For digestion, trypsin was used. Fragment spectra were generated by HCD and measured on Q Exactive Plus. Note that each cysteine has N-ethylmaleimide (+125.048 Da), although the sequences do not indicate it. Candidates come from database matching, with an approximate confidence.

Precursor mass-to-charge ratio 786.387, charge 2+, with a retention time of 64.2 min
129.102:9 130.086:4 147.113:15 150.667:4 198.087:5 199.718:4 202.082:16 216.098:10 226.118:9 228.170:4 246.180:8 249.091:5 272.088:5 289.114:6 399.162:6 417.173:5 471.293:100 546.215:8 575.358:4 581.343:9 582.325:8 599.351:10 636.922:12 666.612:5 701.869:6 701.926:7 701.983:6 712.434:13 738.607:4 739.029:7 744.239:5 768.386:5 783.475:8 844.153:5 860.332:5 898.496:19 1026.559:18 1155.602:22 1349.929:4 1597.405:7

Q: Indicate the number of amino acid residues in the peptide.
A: 14 amino acid residues.

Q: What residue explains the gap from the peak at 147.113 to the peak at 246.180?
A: A residue mass of 99.068, that of valine (V), matches the observed gap of 99.067.

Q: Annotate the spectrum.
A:
mz,ion
147.113,y(1) +K
246.180,y(2) +V
471.293,y(4) +PQ
599.351,y(5) +Q
712.434,y(6) +L
783.475,y(7) +A
898.496,y(8) +D
1026.559,y(9) +Q
1155.602,y(10) +E
202.082,b(2) +SN
289.114,b(3) +S
417.173,b(4) +Q
546.215,b(5) +E
860.332,b(8) +QDA
129.102,y(1)-H2O
130.086,y(1)-NH3
228.170,y(2)-H2O
582.325,y(5)-NH3
272.088,b(3)-NH3
399.162,b(4)-H2O
198.087,internal SQ-H2O
216.098,internal SQ
226.118,internal QP

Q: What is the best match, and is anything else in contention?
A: {"SNSQEQDALQPQVK": 0.99}